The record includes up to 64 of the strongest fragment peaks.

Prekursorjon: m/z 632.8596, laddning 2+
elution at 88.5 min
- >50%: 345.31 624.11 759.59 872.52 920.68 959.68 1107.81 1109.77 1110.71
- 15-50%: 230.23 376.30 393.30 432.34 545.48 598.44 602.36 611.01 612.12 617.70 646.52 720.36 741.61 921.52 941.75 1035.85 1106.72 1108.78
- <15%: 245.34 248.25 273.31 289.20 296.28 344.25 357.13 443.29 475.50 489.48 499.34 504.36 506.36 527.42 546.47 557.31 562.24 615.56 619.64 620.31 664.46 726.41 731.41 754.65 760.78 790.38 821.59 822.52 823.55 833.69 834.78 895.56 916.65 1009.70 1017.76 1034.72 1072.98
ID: [+229.1629]-DSITLISMR
Conf.: 0.99
PTMs: a TMT 6/10/11-plex tag on the N-terminus | Calculated mass: 1263.7060 Da | Share of listed intensity explained: 47% | Backbone bonds with an ion: 7 of 8 | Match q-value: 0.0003 | Protein match: Endothelial cell-specific chemotaxis regulator (Ecscr, Q3TZW0) | Location: 189-197 | Measured neutral mass: 1263.705 Da | Order not shown by the fragments: M8-R9
Peak annotations: y2-17 at 289.20, b1 at 345.31, y3-17 at 376.30, y3 at 393.30, b2 at 432.34, y4 at 506.36, b3-18 at 527.42, b3 at 545.48, b3 isotope at 546.47, precursor-18(2+) at 624.11, b4 at 646.52, y6 at 720.36, b5 at 759.59, b5 isotope at 760.78, y7 at 833.69, b6 at 872.52, y8 at 920.68, y8 isotope at 921.52, b7 at 959.68

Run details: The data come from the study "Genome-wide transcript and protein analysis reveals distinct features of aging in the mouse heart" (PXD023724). Species sampled: Mus musculus. Cross-sectional aging study of hearts from genetically diverse Diversity Outbred mice at 6, 12 and 18 months of age, combining transcriptome and TMT proteome data to find age-related changes and genetic loci modulating them. Ten mice of mixed age and sex were labelled per TMT 10-plex batch, and each batch was fractionated. Enzyme used for proteolysis: trypsin. Acquisition: CID on Orbitrap Fusion. Fragments were measured at unit resolution, so match them within 0.5 m/z.